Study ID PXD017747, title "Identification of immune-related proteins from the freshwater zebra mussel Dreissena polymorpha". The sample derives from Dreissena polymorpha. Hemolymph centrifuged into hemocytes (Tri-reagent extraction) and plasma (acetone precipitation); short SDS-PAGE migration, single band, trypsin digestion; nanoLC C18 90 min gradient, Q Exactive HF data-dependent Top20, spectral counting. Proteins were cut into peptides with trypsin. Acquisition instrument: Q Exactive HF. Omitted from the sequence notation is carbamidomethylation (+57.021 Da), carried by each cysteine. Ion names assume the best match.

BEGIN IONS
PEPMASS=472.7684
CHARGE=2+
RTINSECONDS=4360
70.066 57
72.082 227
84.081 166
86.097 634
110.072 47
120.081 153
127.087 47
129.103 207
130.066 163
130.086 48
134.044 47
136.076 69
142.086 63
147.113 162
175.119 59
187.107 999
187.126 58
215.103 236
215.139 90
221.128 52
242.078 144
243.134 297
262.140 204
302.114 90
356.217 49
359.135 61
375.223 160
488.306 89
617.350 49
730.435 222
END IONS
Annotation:
147.113 y1
262.140 y2
375.223 y3
488.306 y4
617.350 y5
730.435 y6
215.103 b2
129.103 y1-H2O
130.086 y1-NH3
187.107 a2
215.139 internal-LE-CO
243.134 internal-LE
356.217 internal-LEI
72.082 imm(V)
84.081 imm(K-NH3)
86.097 imm(L/I)
Top hit: DVLEILDK
P(correct): 0.99
PTMs: none
Molecular formula: C42H73N9O15
Theoretical neutral mass: 943.5226 Da
Cleavages seen: 6 of 7
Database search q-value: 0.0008
Protein's organism: Dreissena polymorpha
Order taken from the database: D1-V2